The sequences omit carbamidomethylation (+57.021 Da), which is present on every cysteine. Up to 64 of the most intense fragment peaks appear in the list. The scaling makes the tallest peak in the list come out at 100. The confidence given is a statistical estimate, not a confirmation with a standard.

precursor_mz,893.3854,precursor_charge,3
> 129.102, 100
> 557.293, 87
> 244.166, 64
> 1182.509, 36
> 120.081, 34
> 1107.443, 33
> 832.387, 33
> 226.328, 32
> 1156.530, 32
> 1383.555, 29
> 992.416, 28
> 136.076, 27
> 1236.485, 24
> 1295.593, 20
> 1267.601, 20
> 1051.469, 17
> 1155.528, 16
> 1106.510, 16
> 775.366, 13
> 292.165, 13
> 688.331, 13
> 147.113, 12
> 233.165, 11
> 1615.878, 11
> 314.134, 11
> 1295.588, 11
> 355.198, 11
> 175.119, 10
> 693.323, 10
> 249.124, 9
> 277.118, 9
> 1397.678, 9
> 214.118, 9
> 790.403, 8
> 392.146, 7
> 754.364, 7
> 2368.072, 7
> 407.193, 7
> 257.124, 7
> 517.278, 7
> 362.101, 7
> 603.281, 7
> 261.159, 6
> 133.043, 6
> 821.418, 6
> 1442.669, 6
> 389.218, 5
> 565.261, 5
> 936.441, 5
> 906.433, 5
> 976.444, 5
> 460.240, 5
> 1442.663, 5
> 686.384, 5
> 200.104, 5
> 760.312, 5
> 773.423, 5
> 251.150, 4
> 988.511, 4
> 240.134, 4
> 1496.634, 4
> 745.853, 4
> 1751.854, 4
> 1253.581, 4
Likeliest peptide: YKDSAQKDDMIFEDCGSMPSEPK (prob. 0.99)
Modified residues: only the fixed ones | Chemical formula: C112H172N28O42S3 | Error: -0.1 ppm | Matched intensity: 73% | Source protein: Sodium/potassium-transporting ATPase subunit beta-1 (Atp1b1, P07340) | Position in protein: 112-134 | Species: Rattus norvegicus | Neutral mass: 2677.134 Da | Residues whose order the peaks leave open: Y1-K2, S4-A5, S20-E21
What each peak is:
147.113 → y1+
244.166 → y2+
460.240 → y4+
557.293 → y5+
688.331 → y6+
775.366 → y7+
832.387 → y8+
992.416 → y9+
1107.443 → y10+
1236.485 → y11+
1383.555 → y12+
1496.634 → y13+
292.165 → b2+
407.193 → b3+
565.261 → b5+
693.323 → b6+
821.418 → b7+
936.441 → b8+
1051.469 → b9+
1182.509 → b10+
1295.593 → b11+
1442.663 → b12+
129.102 → y1-H2O+
355.198 → y3-H2O+
1267.601 → a11+
200.104 → int(AQ)
249.124 → int(FE-CO)
277.118 → int(FE)
314.134 → int(PSE)
362.101 → int(DDM)
392.146 → int(FED)
120.081 → imm(F)
133.043 → imm(C(cam))
136.076 → imm(Y)
Likely co-fragmented peptide: LFQQIYSDGSDEVKR, 2+, precursor 892.94. Ions: y1+ 175.119, b2+ 261.159, b3+ 389.218, b4+ 517.278, y7+ 790.403, y10+ 1155.528

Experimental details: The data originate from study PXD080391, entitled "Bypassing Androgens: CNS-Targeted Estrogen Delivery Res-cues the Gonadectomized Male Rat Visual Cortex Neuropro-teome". The sample was prepared from Rattus norvegicus. Conditions of this sample: strain: Brown Norway; material: visual cortex; treatment: orchiectomy. The proteins were cleaved with trypsin. The instrument used was Orbitrap Exploris 480.